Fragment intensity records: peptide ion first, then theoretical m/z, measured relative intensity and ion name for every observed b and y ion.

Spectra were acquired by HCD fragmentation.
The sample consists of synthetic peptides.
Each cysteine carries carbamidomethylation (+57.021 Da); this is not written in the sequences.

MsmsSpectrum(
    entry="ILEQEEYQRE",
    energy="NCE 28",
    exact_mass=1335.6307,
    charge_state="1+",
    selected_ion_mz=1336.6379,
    ms2=[
    (432.220,25,"y3"),
    (595.283,84,"y4"),
    (724.326,100,"y5"),
    (905.425,25,"b7"),
    (981.427,88,"y7"),
    (1189.585,84,"b9")
]
)

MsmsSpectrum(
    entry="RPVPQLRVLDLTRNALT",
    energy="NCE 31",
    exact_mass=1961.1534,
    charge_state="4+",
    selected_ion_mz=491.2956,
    ms2=[
    (120.066,31,"y1"),
    (233.150,1,"y2"),
    (254.161,2,"b2"),
    (353.230,3,"b3"),
    (424.267,2,"b7 2+"),
    (473.801,1,"b8 2+"),
    (515.651,5,"b13 3+"),
    (530.343,1,"b9 2+"),
    (553.665,36,"b14 3+"),
    (574.331,1,"y5"),
    (577.344,100,"b15 3+"),
    (578.341,15,"b5"),
    (587.856,28,"b10 2+"),
    (615.039,88,"b16 3+"),
    (644.398,2,"b11 2+"),
    (675.378,1,"y6"),
    (694.922,1,"b12 2+"),
    (788.462,1,"y7"),
    (829.994,1,"b14 2+"),
    (865.513,1,"b15 2+")
]
)

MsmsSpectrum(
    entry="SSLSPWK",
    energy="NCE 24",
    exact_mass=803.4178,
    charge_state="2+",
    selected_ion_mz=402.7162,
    ms2=[
    (147.113,7,"y1"),
    (175.071,51,"b2"),
    (259.142,1,"y4 2+"),
    (288.155,5,"b3"),
    (315.684,6,"y5 2+"),
    (333.192,9,"y2"),
    (359.200,3,"y6 2+"),
    (375.187,5,"b4"),
    (430.245,59,"y3"),
    (472.240,1,"b5"),
    (517.277,90,"y4"),
    (630.361,100,"y5"),
    (658.320,1,"b6"),
    (717.393,25,"y6")
]
)

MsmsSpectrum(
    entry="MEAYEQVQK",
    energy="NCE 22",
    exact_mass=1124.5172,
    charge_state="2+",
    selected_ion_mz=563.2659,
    ms2=[
    (147.113,9,"y1"),
    (261.090,74,"b2"),
    (275.171,6,"y2"),
    (332.127,25,"b3"),
    (374.240,4,"y3"),
    (397.706,1,"y6 2+"),
    (433.224,4,"y7 2+"),
    (495.191,5,"b4"),
    (497.746,4,"y8 2+"),
    (502.298,7,"y4"),
    (624.233,2,"b5"),
    (631.341,19,"y5"),
    (752.292,2,"b6"),
    (794.404,30,"y6"),
    (851.360,4,"b7"),
    (865.441,100,"y7"),
    (979.419,4,"b8"),
    (994.484,22,"y8")
]
)

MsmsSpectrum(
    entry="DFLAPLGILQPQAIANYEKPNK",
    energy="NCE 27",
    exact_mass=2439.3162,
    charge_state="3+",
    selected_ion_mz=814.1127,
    ms2=[
    (147.113,1,"y1"),
    (261.156,2,"y2"),
    (263.103,61,"b2"),
    (358.208,13,"y3"),
    (376.187,63,"b3"),
    (446.730,1,"y7 2+"),
    (447.224,18,"b4"),
    (482.248,1,"y8 2+"),
    (486.303,4,"y4"),
    (538.790,1,"y9 2+"),
    (544.277,1,"b5"),
    (574.309,1,"y10 2+"),
    (615.346,2,"y5"),
    (657.361,1,"b6"),
    (686.865,12,"y12 2+"),
    (714.382,1,"b7"),
    (750.894,3,"y13 2+"),
    (778.409,2,"y6"),
    (807.436,7,"y14 2+"),
    (827.466,1,"b8"),
    (863.978,3,"y15 2+"),
    (892.489,19,"y16 2+"),
    (949.031,5,"y17 2+"),
    (963.489,7,"y8"),
    (997.557,100,"y18 2+"),
    (1033.076,18,"y19 2+"),
    (1076.573,3,"y9"),
    (1089.618,4,"y20 2+"),
    (1147.611,2,"y10"),
    (1147.613,2,"b21 2+"),
    (1275.669,1,"y11"),
    (1372.722,28,"y12"),
    (1500.781,5,"y13"),
    (1613.865,4,"y14"),
    (1783.970,1,"y16")
]
)

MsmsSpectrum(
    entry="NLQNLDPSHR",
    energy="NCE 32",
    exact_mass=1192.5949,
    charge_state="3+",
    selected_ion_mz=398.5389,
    ms2=[
    (175.119,19,"y1"),
    (228.134,8,"b2"),
    (248.635,21,"y4 2+"),
    (306.148,2,"y5 2+"),
    (312.178,10,"y2"),
    (356.193,5,"b3"),
    (399.210,20,"y3"),
    (470.236,5,"b4"),
    (496.263,100,"y4"),
    (611.290,9,"y5"),
    (724.374,4,"y6"),
    (838.417,4,"y7")
]
)

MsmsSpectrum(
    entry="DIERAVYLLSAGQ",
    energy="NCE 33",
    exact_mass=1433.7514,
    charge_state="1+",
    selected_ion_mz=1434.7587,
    ms2=[
    (147.076,5,"y1"),
    (204.098,5,"y2"),
    (229.118,6,"b2"),
    (275.135,3,"y3"),
    (358.161,3,"b3"),
    (362.167,9,"y4"),
    (475.251,5,"y5"),
    (514.262,32,"b4"),
    (585.299,9,"b5"),
    (588.335,4,"y6"),
    (684.367,12,"b6"),
    (751.398,10,"y7"),
    (847.431,11,"b7"),
    (960.515,12,"b8"),
    (1073.599,17,"b9"),
    (1077.605,50,"y10"),
    (1160.631,10,"b10"),
    (1206.648,7,"y11"),
    (1288.690,22,"b12"),
    (1319.732,100,"y12")
]
)

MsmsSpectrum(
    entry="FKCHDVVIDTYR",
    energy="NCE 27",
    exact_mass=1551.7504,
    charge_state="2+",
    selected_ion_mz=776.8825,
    ms2=[
    (175.119,17,"y1"),
    (276.171,28,"b2"),
    (436.201,30,"b3"),
    (439.230,28,"y3"),
    (554.257,15,"y4"),
    (559.285,17,"y9 2+"),
    (639.301,100,"y10 2+"),
    (667.341,20,"y5"),
    (688.287,19,"b5"),
    (703.348,38,"y11 2+"),
    (766.409,39,"y6"),
    (787.356,20,"b6"),
    (865.478,42,"y7"),
    (980.505,50,"y8"),
    (999.508,12,"b8"),
    (1114.535,16,"b9"),
    (1117.564,52,"y9"),
    (1277.594,48,"y10")
]
)

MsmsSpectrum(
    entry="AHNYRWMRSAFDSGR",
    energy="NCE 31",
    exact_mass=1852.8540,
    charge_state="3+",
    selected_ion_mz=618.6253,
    ms2=[
    (175.119,17,"y1"),
    (209.103,33,"b2"),
    (319.172,79,"y3"),
    (323.146,7,"b3"),
    (434.199,4,"y4"),
    (558.269,12,"b8 2+"),
    (606.783,7,"y10 2+"),
    (739.337,11,"y7"),
    (768.352,100,"b12 2+"),
    (823.386,5,"y13 2+"),
    (840.378,10,"b14 2+")
]
)

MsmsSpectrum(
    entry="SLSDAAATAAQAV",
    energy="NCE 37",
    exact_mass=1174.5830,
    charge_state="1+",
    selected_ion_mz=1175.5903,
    ms2=[
    (118.086,19,"y1"),
    (201.123,100,"b2"),
    (288.155,39,"b3"),
    (403.182,69,"b4"),
    (474.219,58,"b5"),
    (545.257,59,"b6"),
    (616.294,21,"b7"),
    (717.341,16,"b8")
]
)

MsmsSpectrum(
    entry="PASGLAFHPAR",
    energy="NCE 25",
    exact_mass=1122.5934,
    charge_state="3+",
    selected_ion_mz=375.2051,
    ms2=[
    (169.097,21,"b2"),
    (172.108,4,"y3 2+"),
    (175.119,11,"y1"),
    (240.638,16,"y4 2+"),
    (246.156,3,"y2"),
    (256.129,3,"b3"),
    (313.151,2,"b4"),
    (314.172,8,"y5 2+"),
    (343.209,100,"y3"),
    (349.690,16,"y6 2+"),
    (391.203,7,"b8 2+"),
    (406.232,9,"y7 2+"),
    (426.235,6,"b5"),
    (434.743,19,"y8 2+"),
    (439.730,1,"b9 2+"),
    (478.259,60,"y9 2+"),
    (480.268,38,"y4"),
    (497.272,14,"b6"),
    (513.778,46,"y10 2+"),
    (627.336,28,"y5"),
    (644.340,8,"b7"),
    (698.373,27,"y6"),
    (781.399,1,"b8"),
    (811.457,2,"y7"),
    (868.479,4,"y8"),
    (955.511,1,"y9")
]
)